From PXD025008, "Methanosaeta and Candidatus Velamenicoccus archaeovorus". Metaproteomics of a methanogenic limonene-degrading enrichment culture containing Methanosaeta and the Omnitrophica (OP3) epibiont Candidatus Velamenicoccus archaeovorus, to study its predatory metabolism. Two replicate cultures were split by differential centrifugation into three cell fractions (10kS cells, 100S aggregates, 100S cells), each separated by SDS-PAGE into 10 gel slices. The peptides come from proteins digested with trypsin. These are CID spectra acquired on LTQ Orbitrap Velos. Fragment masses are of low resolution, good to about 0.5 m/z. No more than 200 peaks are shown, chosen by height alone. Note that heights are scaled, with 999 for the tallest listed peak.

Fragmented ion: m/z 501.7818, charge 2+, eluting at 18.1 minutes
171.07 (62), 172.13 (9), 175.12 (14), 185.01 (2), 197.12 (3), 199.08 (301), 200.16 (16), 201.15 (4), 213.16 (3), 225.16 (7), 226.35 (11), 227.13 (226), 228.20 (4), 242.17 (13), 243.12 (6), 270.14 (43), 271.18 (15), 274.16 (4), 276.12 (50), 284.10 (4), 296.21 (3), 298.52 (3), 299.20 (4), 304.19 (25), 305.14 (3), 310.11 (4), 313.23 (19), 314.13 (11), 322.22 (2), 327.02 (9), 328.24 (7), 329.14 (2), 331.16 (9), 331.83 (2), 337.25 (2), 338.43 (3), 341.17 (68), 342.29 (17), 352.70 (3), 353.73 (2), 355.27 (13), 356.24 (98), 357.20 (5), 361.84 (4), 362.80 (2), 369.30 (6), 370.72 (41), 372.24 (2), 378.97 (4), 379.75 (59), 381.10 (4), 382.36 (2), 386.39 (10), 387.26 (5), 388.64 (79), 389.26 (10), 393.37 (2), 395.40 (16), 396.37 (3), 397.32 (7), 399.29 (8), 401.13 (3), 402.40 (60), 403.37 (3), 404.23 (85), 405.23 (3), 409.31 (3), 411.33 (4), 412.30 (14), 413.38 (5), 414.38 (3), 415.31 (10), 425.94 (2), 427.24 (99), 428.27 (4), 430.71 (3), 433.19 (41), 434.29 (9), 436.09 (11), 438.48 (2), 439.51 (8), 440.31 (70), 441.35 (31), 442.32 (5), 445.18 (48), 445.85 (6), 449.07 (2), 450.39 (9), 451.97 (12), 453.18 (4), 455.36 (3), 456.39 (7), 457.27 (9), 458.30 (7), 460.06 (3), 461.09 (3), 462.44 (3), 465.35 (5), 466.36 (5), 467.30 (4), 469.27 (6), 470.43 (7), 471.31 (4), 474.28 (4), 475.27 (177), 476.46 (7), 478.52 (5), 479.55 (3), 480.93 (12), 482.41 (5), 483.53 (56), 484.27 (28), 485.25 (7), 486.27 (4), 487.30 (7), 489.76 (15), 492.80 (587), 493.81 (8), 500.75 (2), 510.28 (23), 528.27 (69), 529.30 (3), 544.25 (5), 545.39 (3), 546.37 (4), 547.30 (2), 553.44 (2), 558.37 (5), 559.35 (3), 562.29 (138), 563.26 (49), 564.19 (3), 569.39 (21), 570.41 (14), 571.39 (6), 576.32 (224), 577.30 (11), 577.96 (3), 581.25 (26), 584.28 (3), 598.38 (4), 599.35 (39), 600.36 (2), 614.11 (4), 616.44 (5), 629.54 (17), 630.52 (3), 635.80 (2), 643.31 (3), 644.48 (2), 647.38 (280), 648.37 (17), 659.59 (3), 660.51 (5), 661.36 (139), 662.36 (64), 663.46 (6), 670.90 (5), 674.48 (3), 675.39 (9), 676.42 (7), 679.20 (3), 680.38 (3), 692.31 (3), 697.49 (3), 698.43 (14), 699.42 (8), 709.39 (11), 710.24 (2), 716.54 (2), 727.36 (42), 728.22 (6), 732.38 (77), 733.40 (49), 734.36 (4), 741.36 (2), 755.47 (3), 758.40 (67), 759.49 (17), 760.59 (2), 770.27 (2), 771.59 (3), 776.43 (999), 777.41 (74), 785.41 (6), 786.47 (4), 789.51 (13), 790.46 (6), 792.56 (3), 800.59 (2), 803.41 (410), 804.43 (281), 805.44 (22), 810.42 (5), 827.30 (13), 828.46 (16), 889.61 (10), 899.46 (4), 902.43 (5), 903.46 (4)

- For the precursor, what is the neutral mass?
  1001.549 Da, obtained as 2 × (m/z − 1.00728).

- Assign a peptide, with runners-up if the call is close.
  LIEATAQTR [0.99]

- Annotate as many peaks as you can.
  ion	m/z
a2	199.08
b2	227.13
y2	276.12
b3	356.24
b3 13C	357.20
y3	404.23
y3 13C	405.23
b4	427.24
b4 13C	428.27
y4	475.27
y4 13C	476.46
precursor-H2O++	492.80
b5-H2O	510.28
b5	528.27
b5 13C	529.30
y5	576.32
y5 13C	577.30
b6-H2O	581.25
b6	599.35
b6 13C	600.36
y6	647.38
y6 13C	648.37
b7	727.36
b7 13C	728.22
y7-H2O	758.40
y7-H2O 13C	759.49
y7	776.43
y7 13C	777.41

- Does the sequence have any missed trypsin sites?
  Missed cleavages: none.

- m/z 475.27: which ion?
  The ion y4 accounts for m/z 475.27: the last 4 residues (AQTR), charge 1+.